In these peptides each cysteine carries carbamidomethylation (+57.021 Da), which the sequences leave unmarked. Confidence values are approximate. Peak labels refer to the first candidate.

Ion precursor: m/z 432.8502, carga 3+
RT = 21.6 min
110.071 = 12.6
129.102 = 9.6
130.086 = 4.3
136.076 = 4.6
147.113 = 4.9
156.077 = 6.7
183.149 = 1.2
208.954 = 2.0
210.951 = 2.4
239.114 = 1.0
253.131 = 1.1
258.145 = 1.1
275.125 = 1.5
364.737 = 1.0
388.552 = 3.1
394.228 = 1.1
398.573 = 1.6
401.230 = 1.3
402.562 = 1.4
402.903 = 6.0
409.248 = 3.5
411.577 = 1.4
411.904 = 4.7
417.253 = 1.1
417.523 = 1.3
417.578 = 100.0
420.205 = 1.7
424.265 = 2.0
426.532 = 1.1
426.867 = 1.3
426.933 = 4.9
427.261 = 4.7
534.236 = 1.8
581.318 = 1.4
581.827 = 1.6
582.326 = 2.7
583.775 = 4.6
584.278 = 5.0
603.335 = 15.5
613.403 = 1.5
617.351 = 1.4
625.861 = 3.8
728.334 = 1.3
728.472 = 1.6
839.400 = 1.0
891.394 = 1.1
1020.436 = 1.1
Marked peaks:
y1 +H: 156.077
y2-H2O: 275.125
imm H: 110.071
First choice: NHHEEEIDHH
Certainty: very low
Neutral mass: 1295.529 Da

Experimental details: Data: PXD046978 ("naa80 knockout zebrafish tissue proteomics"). The analysed material came from Danio rerio. Sample details: material: gut; genotype: wild type. Protease used: trypsin. Which instrument and fragmentation? Orbitrap Exploris 480 and HCD.